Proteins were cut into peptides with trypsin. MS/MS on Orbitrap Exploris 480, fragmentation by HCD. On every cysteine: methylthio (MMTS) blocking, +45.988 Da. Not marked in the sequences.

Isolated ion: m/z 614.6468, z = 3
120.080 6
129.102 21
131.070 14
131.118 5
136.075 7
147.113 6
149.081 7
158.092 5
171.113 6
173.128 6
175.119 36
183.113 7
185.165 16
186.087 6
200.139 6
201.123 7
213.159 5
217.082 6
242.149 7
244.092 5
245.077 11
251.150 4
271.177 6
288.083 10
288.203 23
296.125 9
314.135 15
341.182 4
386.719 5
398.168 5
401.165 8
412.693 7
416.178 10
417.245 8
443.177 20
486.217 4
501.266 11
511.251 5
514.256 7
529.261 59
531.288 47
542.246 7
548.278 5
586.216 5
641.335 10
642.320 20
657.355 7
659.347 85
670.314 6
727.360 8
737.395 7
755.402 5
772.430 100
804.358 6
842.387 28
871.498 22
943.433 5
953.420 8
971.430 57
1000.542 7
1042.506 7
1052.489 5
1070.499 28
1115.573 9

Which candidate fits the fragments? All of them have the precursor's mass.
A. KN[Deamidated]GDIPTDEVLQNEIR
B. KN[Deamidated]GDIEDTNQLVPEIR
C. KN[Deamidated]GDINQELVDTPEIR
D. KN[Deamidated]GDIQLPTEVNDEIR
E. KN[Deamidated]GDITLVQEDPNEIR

Candidate A, KN[Deamidated]GDIPTDEVLQNEIR.

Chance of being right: 95%
Annotation:
  772.430 y6
  659.347 y5
  529.261 b5
  971.430 b9
  531.288 y4
  175.119 y1
  842.387 b8
  1070.499 b10
  288.203 y2
  871.498 y7
  443.177 int PTDE
  642.320 y5-NH3
  185.165 int VL-CO
  314.135 int PTD
  245.077 int DE
  501.266 a5
  641.335 y5-H2O
  288.083 int N[Deamidated]GD
  416.178 b4
  296.125 int PTD-H2O
  1115.573 y9
  727.360 b7
  953.420 b9-H2O
  401.165 int N[Deamidated]GDI
  417.245 y3
  542.246 int PTDEV
  1042.506 a10
  1000.542 y8
  514.256 y4-NH3
  412.693 b8-H2O²⁺
  242.149 int LQ
  217.082 int TD
  271.177 y2-NH3
  1052.489 b10-H2O
  943.433 a9
  386.719 y6²⁺
  158.092 y1-NH3
  244.092 int NE
  213.159 int VL
  511.251 b5-H2O
  755.402 y6-NH3
  398.168 b4-H2O
  486.217 b9²⁺